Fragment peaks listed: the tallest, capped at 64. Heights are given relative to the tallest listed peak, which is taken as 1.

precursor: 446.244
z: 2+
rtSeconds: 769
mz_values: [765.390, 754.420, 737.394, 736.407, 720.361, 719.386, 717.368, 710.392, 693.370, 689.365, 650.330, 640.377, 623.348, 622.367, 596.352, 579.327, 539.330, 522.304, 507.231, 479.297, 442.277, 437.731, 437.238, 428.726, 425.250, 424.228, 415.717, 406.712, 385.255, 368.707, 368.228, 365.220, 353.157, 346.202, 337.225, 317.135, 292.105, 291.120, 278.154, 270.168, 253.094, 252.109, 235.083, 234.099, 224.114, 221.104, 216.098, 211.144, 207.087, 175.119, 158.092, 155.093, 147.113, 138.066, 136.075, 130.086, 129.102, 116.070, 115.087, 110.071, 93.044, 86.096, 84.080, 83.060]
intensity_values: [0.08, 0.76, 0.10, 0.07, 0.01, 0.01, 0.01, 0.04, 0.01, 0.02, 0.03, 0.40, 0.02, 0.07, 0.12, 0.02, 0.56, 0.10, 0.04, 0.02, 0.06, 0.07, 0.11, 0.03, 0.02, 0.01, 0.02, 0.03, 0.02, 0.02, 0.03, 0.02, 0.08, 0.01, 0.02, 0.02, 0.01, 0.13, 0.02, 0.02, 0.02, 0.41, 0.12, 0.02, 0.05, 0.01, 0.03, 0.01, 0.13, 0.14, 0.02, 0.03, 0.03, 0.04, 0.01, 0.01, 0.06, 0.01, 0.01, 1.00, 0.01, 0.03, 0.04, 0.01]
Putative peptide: HNTPGPLR (confidence 99%)
Modifications: none; Chemical formula: C38H62N14O11; Calculated monoisotopic mass: 890.4722 Da; Explained intensity: 80%; Bond coverage: 6 of 7; Protein match: C3H1-type domain-containing protein (TGME49_306400, S8G6X4); Residues: 110-117; Organism: Toxoplasma gondii
What each peak is: imm(L/I) = 86.096; imm(H) = 110.071; y1-NH3 = 158.092; y1 = 175.119; int PL = 211.144; int NT = 216.098; a2 = 224.114; b2-H2O = 234.099; b2-NH3 = 235.083; b2 = 252.109; y5^2 = 270.168; b3 = 353.157; int PGPL = 365.220; y3-NH3 = 368.228; y7-H2O^2 = 368.707; y3 = 385.255; y4-NH3 = 425.250; p-H2O^2 = 437.238; p-NH3^2 = 437.731; y4 = 442.277; b5 = 507.231; y5-NH3 = 522.304; y5 = 539.330; y6-H2O = 622.367; y6-NH3 = 623.348; y6 = 640.377; b7 = 717.368; y7-H2O = 736.407; y7-NH3 = 737.394; y7 = 754.420

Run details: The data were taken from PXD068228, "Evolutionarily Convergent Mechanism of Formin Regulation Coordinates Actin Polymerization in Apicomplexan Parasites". The sample is from Toxoplasma gondii ME49. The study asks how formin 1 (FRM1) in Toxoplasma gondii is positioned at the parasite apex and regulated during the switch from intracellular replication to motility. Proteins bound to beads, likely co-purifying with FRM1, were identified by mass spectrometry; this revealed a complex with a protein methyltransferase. Sample conditions: strain: ME49; extract: in-gel tryptic digest. The proteins underwent trypsin digestion. Spectrometer: Orbitrap Eclipse.